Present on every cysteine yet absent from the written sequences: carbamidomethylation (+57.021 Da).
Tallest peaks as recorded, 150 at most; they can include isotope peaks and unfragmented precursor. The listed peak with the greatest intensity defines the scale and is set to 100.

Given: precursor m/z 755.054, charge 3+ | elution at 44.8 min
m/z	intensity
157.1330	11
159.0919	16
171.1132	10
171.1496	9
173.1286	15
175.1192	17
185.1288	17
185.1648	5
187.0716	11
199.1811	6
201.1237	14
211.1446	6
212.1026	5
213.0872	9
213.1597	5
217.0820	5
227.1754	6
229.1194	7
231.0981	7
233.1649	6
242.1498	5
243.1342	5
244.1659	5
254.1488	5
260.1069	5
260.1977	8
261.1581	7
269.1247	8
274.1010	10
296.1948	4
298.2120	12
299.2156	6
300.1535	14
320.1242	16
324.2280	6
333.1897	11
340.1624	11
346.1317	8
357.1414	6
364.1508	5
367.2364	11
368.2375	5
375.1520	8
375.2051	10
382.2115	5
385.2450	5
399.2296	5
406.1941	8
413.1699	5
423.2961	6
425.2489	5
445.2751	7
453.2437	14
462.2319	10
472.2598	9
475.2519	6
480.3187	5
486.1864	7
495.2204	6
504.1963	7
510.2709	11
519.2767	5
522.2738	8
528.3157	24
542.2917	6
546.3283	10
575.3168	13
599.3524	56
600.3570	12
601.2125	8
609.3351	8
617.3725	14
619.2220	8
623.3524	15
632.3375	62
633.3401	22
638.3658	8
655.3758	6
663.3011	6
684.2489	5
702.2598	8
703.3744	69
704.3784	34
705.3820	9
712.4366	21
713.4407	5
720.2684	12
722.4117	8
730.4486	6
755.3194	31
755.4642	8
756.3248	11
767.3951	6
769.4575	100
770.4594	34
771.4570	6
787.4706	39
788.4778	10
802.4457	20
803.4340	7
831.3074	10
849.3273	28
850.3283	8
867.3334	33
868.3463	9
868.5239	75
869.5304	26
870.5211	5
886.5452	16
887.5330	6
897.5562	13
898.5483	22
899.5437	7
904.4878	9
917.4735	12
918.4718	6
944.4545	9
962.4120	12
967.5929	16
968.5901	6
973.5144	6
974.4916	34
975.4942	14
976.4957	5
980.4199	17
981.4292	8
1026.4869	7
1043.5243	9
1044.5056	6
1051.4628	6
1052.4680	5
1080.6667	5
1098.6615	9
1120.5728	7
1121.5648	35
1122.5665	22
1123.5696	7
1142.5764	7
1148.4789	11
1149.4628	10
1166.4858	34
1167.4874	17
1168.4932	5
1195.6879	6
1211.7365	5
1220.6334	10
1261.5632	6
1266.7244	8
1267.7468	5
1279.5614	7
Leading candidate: LGGNSLLECVVFGN[Deamidated]VAGLEASR
Confidence: 98%
PTMs: deamidation on N14; Molecular formula: C97H159N27O33S; Bonds covered: 15 of 21; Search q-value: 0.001; Protein match: fumarate reductase (NADH) (M513_05825, A0A085NAE4); Observed mass: 2262.140 Da; Order not shown by the fragments: L1-G2, G3-L6, E8-C9, A20-S21
Fragment annotation: 175.1192 (y1); 333.1897 (y3); 462.2319 (y4); 575.3168 (y5); 632.3375 (y6); 703.3744 (y7); 802.4457 (y8); 917.4735 (y9); 974.4916 (y10); 1121.5648 (y11); 1220.6334 (y12); 171.1132 (b2); 542.2917 (b6); 655.3758 (b7); 944.4545 (b9); 1043.5243 (b10); 1142.5764 (b11); 767.3951 (b8-NH3); 1026.4869 (b10-NH3); 242.1498 (int. AGL); 300.1535 (int. GLE); 320.1242 (int. FGN[Deamidated]); 633.3401 (y6 isotope); 704.3784 (y7 isotope); 705.3820 (y7 2nd isotope); 918.4718 (y9 isotope); 975.4942 (y10 isotope); 976.4957 (y10 2nd isotope); 1122.5665 (y11 isotope); 1123.5696 (y11 2nd isotope)

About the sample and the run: The sample was prepared from Trichuris suis. The study characterises N-glycans of the porcine whipworm Trichuris suis and tests their recognition by lectins, C-reactive protein and infected pig sera using a natural glycan microarray. The deposited LC-MS/MS run is a proteomic identification of a selected SDS-PAGE gel band from worm material. For digestion, trypsin was used. Analysis was carried out on Q Exactive.